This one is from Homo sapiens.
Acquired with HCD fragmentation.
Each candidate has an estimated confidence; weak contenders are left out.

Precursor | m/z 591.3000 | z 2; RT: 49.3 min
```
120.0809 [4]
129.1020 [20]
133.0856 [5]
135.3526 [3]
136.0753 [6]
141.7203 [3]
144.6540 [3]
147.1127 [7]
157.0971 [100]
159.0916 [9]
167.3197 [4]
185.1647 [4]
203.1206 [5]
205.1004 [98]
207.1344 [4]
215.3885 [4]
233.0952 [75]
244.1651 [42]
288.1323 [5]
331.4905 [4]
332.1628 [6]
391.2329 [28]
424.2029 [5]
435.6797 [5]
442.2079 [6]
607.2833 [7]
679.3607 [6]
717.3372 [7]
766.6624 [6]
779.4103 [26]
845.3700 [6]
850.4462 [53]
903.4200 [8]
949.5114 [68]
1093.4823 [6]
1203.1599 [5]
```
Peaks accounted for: [(147.1127, "y1 +K"), (244.1651, "y2 +P"), (391.2329, "y3 +F"), (779.4103, "y6 +TTW"), (850.4462, "y7 +A"), (949.5114, "y8 +V"), (233.0952, "b2 +TM"), (332.1628, "b3 +V"), (129.1020, "y1-H2O"), (205.1004, "a2"), (288.1323, "internal TW"), (120.0809, "imm F"), (159.0916, "imm W")]
What it could be:
1) TMVATTWFPK, highly likely, 90%
Elemental formula: C56H84N12O14S | Share of listed intensity explained: 68% | Protein: CMP-N-acetylneuraminate-beta-galactosamide-alpha-2,3-sialyltransferase 1 (ST3GAL1, Q11201) | Residues: 31-40 | Protein's organism: Homo sapiens | Residues whose order the peaks leave open: T1-M2, T5-W7